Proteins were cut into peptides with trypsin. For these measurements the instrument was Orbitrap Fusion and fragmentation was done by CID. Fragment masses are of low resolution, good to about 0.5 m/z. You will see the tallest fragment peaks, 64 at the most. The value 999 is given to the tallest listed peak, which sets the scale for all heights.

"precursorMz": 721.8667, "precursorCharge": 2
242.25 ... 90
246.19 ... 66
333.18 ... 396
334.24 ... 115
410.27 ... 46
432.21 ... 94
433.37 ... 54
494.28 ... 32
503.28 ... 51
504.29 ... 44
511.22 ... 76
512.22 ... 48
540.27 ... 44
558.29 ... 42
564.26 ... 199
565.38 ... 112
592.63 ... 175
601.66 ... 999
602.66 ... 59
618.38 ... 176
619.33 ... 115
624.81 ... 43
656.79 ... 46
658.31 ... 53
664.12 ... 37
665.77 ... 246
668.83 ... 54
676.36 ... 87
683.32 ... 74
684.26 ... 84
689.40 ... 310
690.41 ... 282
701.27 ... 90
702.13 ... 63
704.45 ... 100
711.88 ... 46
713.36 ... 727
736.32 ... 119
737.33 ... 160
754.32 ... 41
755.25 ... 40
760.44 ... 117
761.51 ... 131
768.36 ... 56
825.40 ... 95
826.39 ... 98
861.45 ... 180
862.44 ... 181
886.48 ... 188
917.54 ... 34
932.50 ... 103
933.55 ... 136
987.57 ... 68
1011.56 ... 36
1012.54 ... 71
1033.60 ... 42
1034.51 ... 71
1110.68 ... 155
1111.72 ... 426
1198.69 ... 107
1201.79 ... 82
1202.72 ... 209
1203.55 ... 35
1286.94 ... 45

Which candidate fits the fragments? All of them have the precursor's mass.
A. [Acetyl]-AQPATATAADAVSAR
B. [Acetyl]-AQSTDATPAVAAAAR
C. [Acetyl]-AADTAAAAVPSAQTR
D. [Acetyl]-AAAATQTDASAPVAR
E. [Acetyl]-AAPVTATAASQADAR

[Acetyl]-AQPATATAADAVSAR, labeled A. Matched b and y ions stand at 21 for A, 6 for B, 1 for C, 3 for D and 4 for E.

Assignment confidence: confident
Explained peaks:
601.66 → y13++
333.18 → y3+
689.40 → y7+
564.26 → b6-H2O+
861.45 → y9+
618.38 → y6+
737.33 → b8-NH3+
1110.68 → b12+
736.32 → b8-H2O+
760.44 → y8+
932.50 → y10+
825.40 → b9+
432.21 → y4+
242.25 → b2+
1201.79 → y13+
511.22 → b5+
683.32 → b7+
246.19 → y2+
503.28 → y5+
410.27 → b4+
1033.60 → y11+
754.32 → b8+
1011.56 → b11+
494.28 → b5-NH3+